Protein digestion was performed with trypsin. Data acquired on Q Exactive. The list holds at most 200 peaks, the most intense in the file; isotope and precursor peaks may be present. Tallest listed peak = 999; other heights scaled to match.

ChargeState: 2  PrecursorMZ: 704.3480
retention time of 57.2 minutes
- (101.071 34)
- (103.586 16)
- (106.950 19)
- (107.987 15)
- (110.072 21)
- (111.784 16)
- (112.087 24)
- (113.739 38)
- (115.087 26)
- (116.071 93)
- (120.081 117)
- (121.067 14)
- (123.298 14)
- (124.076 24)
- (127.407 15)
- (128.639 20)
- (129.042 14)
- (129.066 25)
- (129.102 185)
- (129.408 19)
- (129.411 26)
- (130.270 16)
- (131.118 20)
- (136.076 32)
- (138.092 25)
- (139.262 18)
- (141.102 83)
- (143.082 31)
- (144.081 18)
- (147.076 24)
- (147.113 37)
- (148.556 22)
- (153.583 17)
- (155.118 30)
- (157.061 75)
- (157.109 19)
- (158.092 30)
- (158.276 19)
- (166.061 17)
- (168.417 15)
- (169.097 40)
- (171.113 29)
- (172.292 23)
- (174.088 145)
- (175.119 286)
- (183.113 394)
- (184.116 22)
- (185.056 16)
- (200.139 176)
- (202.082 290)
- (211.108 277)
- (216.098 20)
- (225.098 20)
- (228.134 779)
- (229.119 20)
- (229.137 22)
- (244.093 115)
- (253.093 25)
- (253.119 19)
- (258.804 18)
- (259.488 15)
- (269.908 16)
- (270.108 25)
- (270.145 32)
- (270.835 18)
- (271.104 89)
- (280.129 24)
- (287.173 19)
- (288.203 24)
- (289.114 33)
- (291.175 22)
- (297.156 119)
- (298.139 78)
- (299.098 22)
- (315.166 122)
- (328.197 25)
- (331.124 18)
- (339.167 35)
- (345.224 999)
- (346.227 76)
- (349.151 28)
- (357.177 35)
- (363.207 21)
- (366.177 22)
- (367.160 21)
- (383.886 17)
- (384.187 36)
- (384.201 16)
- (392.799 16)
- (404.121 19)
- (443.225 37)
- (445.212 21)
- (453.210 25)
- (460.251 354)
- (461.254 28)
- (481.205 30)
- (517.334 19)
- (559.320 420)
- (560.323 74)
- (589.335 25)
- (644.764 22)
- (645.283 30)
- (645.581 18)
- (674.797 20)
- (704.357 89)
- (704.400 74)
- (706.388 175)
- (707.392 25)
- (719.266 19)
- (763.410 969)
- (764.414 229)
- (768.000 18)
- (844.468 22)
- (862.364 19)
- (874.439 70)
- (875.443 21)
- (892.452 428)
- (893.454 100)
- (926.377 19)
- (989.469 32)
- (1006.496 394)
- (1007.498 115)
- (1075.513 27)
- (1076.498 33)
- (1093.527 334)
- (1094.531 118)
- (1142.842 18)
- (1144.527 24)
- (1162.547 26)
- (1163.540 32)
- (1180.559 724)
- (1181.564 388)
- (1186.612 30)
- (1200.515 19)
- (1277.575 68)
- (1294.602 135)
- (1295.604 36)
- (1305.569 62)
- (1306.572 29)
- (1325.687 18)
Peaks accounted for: imm R-NH3 112.087, imm F 120.081, y(1)-H2O 157.109, y(1)-NH3 158.092, internal GL 171.113, internal NS-CO 174.088, y(1) 175.119, a(2) 200.139, internal NS 202.082, b(2)-NH3 211.108, internal NE-CO 216.098, b(2) 228.134, b(2) iso1 229.137, internal NE 244.093, internal NSS-H2O 271.104, a(3) 287.173, y(2) 288.203, internal NSS 289.114, b(3)-H2O 297.156, b(3)-NH3 298.139, b(3) 315.166, y(3)-NH3 328.197, internal SNE 331.124, y(3) 345.224, y(3) iso1 346.227, b(4)-H2O 384.187, y(4)-NH3 443.225, y(4) 460.251, y(4) iso1 461.254, y(5) 559.320, y(5) iso1 560.323, b(6) 645.283, y(6) 706.388, y(6) iso1 707.392, y(7) 763.410, y(7) iso1 764.414, y(8)-H2O 874.439, y(8)-H2O iso1 875.443, y(8) 892.452, y(8) iso1 893.454, y(9)-NH3 989.469, y(9) 1006.496, y(9) iso1 1007.498, y(10)-H2O 1075.513, y(10)-NH3 1076.498, y(10) 1093.527, y(10) iso1 1094.531, y(11)-H2O 1162.547, y(11)-NH3 1163.540, y(11) 1180.559, y(11) iso1 1181.564, y(12)-NH3 1277.575, y(12) 1294.602, y(12) iso1 1295.604
Leading candidate: INSSNEGFVDGLR, probability 99%
PTMs: none | Molecular formula: C59H94N18O22 | Monoisotopic mass: 1406.6790 Da | Mass error: +1.7 ppm | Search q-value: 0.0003 | Precursor neutral mass: 1406.681 Da | Stretches of unproven order: none